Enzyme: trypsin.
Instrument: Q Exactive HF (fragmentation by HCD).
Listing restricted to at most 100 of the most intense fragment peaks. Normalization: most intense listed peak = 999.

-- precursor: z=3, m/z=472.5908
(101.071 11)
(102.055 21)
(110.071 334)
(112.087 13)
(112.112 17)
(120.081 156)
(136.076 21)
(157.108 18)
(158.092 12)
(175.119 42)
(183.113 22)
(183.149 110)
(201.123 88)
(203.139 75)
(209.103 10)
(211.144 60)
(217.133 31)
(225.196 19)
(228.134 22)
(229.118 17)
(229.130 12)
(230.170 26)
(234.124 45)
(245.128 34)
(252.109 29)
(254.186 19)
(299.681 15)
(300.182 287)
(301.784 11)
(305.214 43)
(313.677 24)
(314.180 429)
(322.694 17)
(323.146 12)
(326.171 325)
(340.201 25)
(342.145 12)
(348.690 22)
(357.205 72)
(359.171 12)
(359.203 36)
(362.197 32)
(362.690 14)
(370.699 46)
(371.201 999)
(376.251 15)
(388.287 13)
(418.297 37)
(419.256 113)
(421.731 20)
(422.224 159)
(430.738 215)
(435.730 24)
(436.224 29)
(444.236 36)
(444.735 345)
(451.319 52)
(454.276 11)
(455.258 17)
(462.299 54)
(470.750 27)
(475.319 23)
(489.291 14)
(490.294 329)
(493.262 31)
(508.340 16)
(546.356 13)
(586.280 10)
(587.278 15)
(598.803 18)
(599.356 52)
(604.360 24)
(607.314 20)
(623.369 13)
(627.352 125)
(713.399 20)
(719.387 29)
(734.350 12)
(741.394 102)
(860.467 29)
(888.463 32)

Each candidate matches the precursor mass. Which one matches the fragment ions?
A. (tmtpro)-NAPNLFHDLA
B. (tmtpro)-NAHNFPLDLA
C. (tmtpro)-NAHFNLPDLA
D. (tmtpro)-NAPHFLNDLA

Selected: B, (tmtpro)-NAHNFPLDLA. b and y ion matches: 4 for A, 11 for B, 8 for C and 4 for D.

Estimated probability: 98%
Assigned peaks: 203.139 (y2 +LA) | 419.256 (b1 +(tmtpro)-N) | 490.294 (b2 +A) | 627.352 (b3 +H) | 314.180 (b3^2) | 741.394 (b4 +N) | 371.201 (b4^2) | 888.463 (b5 +F) | 444.735 (b5^2) | 493.262 (b6^2 +P) | 607.314 (b8^2 +LD) | 362.197 (b4-H2O^2) | 362.690 (b4-NH3^2) | 435.730 (b5-H2O^2) | 436.224 (b5-NH3^2) | 598.803 (b8-NH3^2) | 462.299 (a2) | 599.356 (a3) | 713.399 (a4) | 860.467 (a5) | 183.149 (int. PL-CO) | 201.123 (int. LD-CO) | 209.103 (int. AH) | 211.144 (int. PL) | 217.133 (int. FP-CO) | 229.118 (int. LD) | 245.128 (int. FP) | 252.109 (int. HN) | 323.146 (int. AHN) | 326.171 (int. PLD) | 359.171 (int. NFP) | 110.071 (imm(H)) | 120.081 (imm(F)) | 305.214 (intact tag)